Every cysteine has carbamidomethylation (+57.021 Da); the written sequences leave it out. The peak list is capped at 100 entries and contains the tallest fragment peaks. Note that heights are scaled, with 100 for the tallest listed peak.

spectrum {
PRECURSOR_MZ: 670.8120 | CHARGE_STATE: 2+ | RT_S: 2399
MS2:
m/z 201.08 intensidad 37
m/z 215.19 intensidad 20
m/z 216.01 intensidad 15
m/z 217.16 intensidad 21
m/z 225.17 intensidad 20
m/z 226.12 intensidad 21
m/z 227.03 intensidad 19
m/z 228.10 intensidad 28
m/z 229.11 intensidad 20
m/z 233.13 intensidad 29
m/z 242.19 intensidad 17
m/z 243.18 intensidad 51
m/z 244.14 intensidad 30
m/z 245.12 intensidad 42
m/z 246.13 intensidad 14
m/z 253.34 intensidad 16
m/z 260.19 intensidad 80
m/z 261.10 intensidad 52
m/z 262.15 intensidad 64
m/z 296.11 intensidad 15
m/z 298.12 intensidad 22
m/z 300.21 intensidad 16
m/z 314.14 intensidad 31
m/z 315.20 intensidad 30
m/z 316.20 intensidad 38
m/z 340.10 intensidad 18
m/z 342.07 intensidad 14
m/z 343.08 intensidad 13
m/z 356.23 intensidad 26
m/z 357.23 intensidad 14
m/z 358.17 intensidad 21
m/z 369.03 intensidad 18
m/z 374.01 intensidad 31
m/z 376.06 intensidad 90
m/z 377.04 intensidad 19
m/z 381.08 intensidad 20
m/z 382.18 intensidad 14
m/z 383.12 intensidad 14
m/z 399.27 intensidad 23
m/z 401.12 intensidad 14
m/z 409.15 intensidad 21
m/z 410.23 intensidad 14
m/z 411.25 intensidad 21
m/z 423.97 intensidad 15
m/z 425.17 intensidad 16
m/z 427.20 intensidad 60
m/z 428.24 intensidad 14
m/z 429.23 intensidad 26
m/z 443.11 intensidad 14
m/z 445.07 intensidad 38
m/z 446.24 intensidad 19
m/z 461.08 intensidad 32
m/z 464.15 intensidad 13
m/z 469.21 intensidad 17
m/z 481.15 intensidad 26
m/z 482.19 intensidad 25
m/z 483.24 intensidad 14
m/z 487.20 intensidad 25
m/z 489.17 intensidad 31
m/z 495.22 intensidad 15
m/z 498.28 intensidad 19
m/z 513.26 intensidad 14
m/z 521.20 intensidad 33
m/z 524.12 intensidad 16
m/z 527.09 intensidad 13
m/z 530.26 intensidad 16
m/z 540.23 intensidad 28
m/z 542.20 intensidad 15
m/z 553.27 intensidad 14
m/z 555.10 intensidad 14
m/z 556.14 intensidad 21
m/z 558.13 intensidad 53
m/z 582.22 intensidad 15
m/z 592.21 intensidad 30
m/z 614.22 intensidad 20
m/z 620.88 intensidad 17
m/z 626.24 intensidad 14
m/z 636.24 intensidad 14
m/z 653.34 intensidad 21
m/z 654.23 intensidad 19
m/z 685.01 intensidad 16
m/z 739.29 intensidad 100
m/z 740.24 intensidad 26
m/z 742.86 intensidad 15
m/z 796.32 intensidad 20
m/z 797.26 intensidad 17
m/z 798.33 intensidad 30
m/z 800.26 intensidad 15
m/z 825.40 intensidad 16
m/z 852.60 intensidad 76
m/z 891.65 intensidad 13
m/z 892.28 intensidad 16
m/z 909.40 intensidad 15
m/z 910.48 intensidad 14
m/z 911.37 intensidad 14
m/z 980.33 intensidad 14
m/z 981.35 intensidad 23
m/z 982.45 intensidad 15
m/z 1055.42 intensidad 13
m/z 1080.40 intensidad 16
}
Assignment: MEDIIFAGSDSR 0.99
PTMs: none | Chemical formula: C56H89N15O21S | Calculated mass: 1339.6078 Da | Precursor mass error: +1.2 ppm | Explained intensity: 23% | Cleavages seen: 7 of 11 | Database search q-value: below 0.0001 | Organism: Bacillus subtilis | Neutral mass: 1339.609 Da | Stretches of unproven order: M1-D3, S9-D10, S11-R12
Fragment annotation: 262.15 y2+, 464.15 y4+, 521.20 y5+, 592.21 y6+, 739.29 y7+, 427.20 y8++, 376.06 b3+, 489.17 b4+, 245.12 y2-NH3+, 358.17 b3-H2O+, 233.13 a2+, 377.04 b3+ M+1, 740.24 y7+ M+1

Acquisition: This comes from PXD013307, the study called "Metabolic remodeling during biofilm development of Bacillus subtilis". The analysed material came from Bacillus subtilis subsp. subtilis NCIB 3610 = ATCC 6051 = DSM 10. Recorded for this sample: strain: NCIB 3610; material: pellicle biofilm cells; time: 28 h. Proteins were subjected to digestion with trypsin. Fragmentation type: HCD. Low-resolution MS/MS; allow 0.5 m/z on fragment masses.